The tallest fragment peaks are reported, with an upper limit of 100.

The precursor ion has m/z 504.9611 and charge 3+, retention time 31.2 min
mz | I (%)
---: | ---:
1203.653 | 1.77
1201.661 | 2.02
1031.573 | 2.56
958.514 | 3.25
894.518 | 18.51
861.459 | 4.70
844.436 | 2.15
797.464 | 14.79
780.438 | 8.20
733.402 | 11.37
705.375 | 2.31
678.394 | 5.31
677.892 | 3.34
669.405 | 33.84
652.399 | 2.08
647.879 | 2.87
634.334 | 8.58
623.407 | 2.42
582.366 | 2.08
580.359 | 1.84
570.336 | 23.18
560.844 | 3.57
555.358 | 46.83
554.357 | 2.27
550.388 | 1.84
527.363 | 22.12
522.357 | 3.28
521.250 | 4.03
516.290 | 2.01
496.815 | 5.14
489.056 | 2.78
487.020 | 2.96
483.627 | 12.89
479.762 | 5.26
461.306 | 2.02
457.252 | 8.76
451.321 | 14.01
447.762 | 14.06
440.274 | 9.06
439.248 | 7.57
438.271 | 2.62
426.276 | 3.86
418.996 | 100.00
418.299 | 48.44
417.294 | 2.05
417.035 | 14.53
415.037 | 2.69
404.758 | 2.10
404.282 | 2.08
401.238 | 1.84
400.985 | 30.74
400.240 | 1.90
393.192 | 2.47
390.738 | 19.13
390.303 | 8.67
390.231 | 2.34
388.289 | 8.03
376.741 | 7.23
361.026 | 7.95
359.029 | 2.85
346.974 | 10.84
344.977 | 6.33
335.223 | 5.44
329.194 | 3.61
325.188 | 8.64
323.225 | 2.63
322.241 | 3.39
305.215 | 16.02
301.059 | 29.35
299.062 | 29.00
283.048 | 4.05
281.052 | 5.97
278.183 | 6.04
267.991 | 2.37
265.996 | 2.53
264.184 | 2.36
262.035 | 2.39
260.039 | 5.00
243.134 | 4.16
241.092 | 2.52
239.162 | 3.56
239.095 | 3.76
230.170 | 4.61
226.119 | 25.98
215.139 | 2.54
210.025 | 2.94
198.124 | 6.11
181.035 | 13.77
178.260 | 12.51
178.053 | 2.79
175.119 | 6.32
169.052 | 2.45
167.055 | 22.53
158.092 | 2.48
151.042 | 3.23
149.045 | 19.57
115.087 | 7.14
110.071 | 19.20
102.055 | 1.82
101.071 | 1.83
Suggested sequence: [TMTpro]-LHPQVLQAM[Oxidation]R
Probability: 99%
Next best: nothing close
Modifications: a TMTpro tag on the N-terminus and oxidation on M9 | Precursor error: +3.1 ppm | Intensity explained: 44% | Bonds covered: 8 of 9 | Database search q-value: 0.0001 | From protein: NADH dehydrogenase [ubiquinone] 1 alpha subcomplex assembly factor 3 (Ndufaf3, Q9JKL4) | Location: 127-136 | Taxon: Mus musculus | Residues whose order the peaks leave open: A8-M9
Marked peaks: 101.071 [immonium Q], 110.071 [immonium H], 158.092 [y(1)-17], 175.119 [y(1)], 278.183 [b(2)^2], 305.215 [whole tag], 325.188 [internal-PQV], 329.194 [y(3)-64], 390.303 [a(1)], 390.738 [b(4)^2], 393.192 [y(3)], 418.299 [b(1)], 438.271 [internal-PQVL], 440.274 [b(5)^2], 447.762 [y(8)-64^2], 457.252 [y(4)-64], 479.762 [y(8)^2], 483.627 [parent-64^3], 496.815 [b(6)^2], 521.250 [y(4)], 527.363 [a(2)], 555.358 [b(2)], 560.844 [b(7)^2], 570.336 [y(5)-64], 634.334 [y(5)], 669.405 [y(6)-64], 733.402 [y(6)], 797.464 [y(7)-64], 844.436 [y(7)-17], 861.459 [y(7)], 894.518 [y(8)-64], 958.514 [y(8)], 1031.573 [y(9)-64]

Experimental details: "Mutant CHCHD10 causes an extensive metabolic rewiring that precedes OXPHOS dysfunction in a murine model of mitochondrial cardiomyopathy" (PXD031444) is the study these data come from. Source organism: Mus musculus. Conditions of this sample: material: heart. Proteins were subjected to digestion with trypsin. MS/MS on Orbitrap Fusion Lumos, fragmentation by HCD.